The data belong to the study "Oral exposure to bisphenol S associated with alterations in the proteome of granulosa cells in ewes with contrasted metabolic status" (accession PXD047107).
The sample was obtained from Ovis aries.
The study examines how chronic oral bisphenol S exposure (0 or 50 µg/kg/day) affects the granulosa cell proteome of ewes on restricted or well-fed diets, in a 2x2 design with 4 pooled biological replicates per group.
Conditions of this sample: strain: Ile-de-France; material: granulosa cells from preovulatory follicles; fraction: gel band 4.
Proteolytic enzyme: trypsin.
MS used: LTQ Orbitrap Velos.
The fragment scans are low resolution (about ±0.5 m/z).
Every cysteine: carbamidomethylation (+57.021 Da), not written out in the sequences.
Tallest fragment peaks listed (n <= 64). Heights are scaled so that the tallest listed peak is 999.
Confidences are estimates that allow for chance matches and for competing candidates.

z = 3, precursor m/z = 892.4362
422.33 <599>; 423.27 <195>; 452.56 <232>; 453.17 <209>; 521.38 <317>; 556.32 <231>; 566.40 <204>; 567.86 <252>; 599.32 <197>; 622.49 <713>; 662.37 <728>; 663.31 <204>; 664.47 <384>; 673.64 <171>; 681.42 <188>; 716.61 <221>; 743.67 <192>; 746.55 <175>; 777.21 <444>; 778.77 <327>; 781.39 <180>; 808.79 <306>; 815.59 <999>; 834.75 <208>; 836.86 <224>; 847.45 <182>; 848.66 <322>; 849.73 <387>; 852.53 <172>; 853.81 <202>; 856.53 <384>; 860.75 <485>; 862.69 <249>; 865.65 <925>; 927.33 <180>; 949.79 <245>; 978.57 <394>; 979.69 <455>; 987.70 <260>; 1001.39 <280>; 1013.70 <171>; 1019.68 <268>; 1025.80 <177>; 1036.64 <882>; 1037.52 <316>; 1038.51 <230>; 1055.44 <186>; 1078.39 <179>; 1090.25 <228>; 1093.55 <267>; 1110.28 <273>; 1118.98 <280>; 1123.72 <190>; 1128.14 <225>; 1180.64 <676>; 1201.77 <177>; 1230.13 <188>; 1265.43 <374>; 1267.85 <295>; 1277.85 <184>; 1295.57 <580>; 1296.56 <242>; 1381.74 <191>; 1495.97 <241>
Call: AKQQFLVYCEIDGSGNGWTVFQK
Probability: 99%
Mods: only the fixed ones; Molecular formula: C121H179N31O36S; Theoretical neutral mass: 2674.2850 Da; Intensity explained: 49%; Bond coverage: 15 of 22
Matched peaks:
422.33 <599> (y3); 423.27 <195> (y3 iso1); 452.56 <232> (none); 453.17 <209> (none); 521.38 <317> (y4); 556.32 <231> (none); 566.40 <204> (none); 567.86 <252> (none); 599.32 <197> (none); 622.49 <713> (y5); 662.37 <728> (none); 663.31 <204> (none); 664.47 <384> (none); 673.64 <171> (none); 681.42 <188> (none); 716.61 <221> (b6); 743.67 <192> (none); 746.55 <175> (none); 777.21 <444> (b13^2+); 778.77 <327> (none); 781.39 <180> (none); 808.79 <306> (y6); 815.59 <999> (b7); 834.75 <208> (none); 836.86 <224> (none); 847.45 <182> (none); 848.66 <322> (none); 849.73 <387> (y15^2+); 852.53 <172> (none); 853.81 <202> (none); 856.53 <384> (none); 860.75 <485> (none); 862.69 <249> (none); 865.65 <925> (y7); 927.33 <180> (none); 949.79 <245> (none); 978.57 <394> (b8); 979.69 <455> (y8); 987.70 <260> (none); 1001.39 <280> (none); 1013.70 <171> (none); 1019.68 <268> (none); 1025.80 <177> (none); 1036.64 <882> (y9); 1037.52 <316> (y9 iso1); 1038.51 <230> (none); 1055.44 <186> (none); 1078.39 <179> (b19^2+); 1090.25 <228> (none); 1093.55 <267> (none); 1110.28 <273> (none); 1118.98 <280> (none); 1123.72 <190> (y10); 1128.14 <225> (none); 1180.64 <676> (y11); 1201.77 <177> (none); 1230.13 <188> (none); 1265.43 <374> (b22^2+); 1267.85 <295> (b10); 1277.85 <184> (none); 1295.57 <580> (y12); 1296.56 <242> (y12 iso1); 1381.74 <191> (none); 1495.97 <241> (b12)